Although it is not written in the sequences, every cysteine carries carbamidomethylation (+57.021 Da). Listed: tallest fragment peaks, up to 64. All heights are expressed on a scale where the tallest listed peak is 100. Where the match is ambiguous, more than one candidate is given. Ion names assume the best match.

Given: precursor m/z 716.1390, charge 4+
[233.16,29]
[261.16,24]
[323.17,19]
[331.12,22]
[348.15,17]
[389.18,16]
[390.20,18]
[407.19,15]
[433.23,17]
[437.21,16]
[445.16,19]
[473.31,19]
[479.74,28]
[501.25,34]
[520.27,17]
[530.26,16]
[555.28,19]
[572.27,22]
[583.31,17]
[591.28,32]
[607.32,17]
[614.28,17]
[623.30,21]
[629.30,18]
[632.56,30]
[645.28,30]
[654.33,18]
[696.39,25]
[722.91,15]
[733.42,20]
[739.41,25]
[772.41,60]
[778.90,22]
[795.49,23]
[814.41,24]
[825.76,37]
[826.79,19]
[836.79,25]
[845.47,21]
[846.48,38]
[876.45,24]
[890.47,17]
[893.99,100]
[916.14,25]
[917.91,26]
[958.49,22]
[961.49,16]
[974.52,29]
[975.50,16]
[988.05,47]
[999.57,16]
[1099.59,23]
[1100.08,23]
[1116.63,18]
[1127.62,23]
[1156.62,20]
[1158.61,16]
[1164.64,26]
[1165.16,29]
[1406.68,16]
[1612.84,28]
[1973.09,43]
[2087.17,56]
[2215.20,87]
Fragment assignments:
y(4): 473.31
y(7) +KDE: 845.47
y(8) +E: 974.52
y(15)++: 893.99
y(17) +SV: 1973.09
y(19) +EL: 2215.20
y(20)++ +L: 1164.64
y(19)-NH3++: 1099.59
b(9)-H2O: 958.49
b(11)-H2O: 1158.61
Possible sequences:
1) VSAEFLELSVTELKDIIEKDELNVK, probability 0.90
Modified residues: none
Mass error: -1.8 ppm
Protein match: Kelch-like protein 10 (Klhl10, Q9D5V2)
Residues: 174-198
Taxon: Mus musculus
Measured neutral mass: 2860.527 Da
Stretches of unproven order: V1-F5, E7-L8, S9-V10, T11-I17, K19-E21, L22-K25

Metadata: Biological source: Mus musculus. Experimental condition: material: sperm from caudal epididymis; time: 8 weeks old; multiplexed genotypes: Tmem232 knockout and wild type. Digest: trypsin. Recorded on timsTOF Pro. These are deconvoluted peaks, so an ion of higher charge, the precursor included, can appear at its 1+ m/z.